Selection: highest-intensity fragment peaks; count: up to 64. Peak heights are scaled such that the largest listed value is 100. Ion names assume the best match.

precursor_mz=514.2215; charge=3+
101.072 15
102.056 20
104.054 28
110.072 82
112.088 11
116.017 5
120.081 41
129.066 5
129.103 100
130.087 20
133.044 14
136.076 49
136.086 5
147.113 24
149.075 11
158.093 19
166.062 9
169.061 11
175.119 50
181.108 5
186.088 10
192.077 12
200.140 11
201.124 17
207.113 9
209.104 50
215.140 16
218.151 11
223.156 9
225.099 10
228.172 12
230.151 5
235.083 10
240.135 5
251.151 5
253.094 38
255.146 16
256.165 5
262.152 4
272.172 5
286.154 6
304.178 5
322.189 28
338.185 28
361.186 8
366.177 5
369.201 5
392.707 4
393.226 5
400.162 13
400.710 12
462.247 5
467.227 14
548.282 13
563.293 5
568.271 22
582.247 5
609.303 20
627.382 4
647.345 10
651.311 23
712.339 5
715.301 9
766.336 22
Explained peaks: 175.119 (y1 +R) | 338.185 (y2 +Y) | 467.227 (y3 +E) | 568.271 (y4 +T) | 715.301 (y5 +M(ox)) | 209.104 (b2 +AH) | 322.189 (b3 +I) | 393.226 (b4 +A) | 609.303 (b6 +SE) | 158.093 (y1-NH3) | 651.311 (y5-CH4SO) | 304.178 (b3-H2O) | 462.247 (b5-H2O) | 181.108 (a2) | 102.056 (imm. E) | 104.054 (imm. M) | 110.072 (imm. H) | 112.088 (imm. R-NH3) | 133.044 (imm. C(cam)) | 136.076 (imm. Y)
Proposed peptide: AHIASEGC(cam)M(ox)TEYR
Confidence in the match: confident, 99%
Modified residues: carbamidomethylation on C8 and oxidation on M9
Formula: C62H97N19O23S2
Monoisotopic mass: 1539.6446 Da
Share of listed intensity explained: 46%
Bonds covered: 9 of 12
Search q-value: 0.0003

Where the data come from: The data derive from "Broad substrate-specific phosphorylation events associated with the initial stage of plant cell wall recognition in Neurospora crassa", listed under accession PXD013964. Sample source (organism): Neurospora crassa. The sample: strain: FGSC 2489; genotype: wild type; medium: Vogel's salts, pre-grown on 2% sucrose; treatment: D-xylose; dose: 2 mM; time: 2 minute. Peptides were generated by digestion with trypsin. The instrument was Q Exactive.